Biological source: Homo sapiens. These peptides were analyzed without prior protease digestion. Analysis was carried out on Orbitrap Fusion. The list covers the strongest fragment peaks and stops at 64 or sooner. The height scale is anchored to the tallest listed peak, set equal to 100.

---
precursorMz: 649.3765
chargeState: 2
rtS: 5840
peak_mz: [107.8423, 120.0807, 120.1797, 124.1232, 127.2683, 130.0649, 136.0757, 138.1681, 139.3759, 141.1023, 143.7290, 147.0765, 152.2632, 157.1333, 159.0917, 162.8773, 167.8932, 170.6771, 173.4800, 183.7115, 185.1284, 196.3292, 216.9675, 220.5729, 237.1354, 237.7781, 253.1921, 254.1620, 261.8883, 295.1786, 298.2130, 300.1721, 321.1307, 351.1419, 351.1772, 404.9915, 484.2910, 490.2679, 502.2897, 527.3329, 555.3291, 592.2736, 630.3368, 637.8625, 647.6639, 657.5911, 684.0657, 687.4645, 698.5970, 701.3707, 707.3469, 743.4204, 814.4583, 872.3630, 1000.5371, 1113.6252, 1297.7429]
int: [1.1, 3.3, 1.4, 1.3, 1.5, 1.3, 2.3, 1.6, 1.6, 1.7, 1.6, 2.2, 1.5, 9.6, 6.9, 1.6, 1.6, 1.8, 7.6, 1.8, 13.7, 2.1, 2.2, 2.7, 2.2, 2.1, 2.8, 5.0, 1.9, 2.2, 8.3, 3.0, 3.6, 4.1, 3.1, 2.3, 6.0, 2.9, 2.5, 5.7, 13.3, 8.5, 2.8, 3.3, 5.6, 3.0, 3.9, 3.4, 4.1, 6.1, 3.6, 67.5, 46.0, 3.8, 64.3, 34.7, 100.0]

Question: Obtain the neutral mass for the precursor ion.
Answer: The expression (m/z − 1.00728) × 2 evaluates to 1296.738 Da.

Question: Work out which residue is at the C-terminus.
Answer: It is leucine or isoleucine (L/I).

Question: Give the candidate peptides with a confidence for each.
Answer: ALLWAPRPFNL
Posterior probability: 99%

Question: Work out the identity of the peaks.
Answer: 120.0807 [imm. F], 157.1333 [a2], 159.0917 [imm. W], 185.1284 [b2], 254.1620 [int. PR], 298.2130 [b3], 300.1721 [int. LW], 484.2910 [b4], 490.2679 [y4], 527.3329 [a5], 555.3291 [b5], 743.4204 [y6], 814.4583 [y7], 1000.5371 [y8], 1113.6252 [y9], 1297.7429 [prec]

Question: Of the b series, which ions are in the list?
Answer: b2, b3, b4 and b5.

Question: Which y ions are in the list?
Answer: y4, y6, y7, y8 and y9.

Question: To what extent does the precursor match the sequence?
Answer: Computed m/z 649.3744, giving +3.2 ppm error.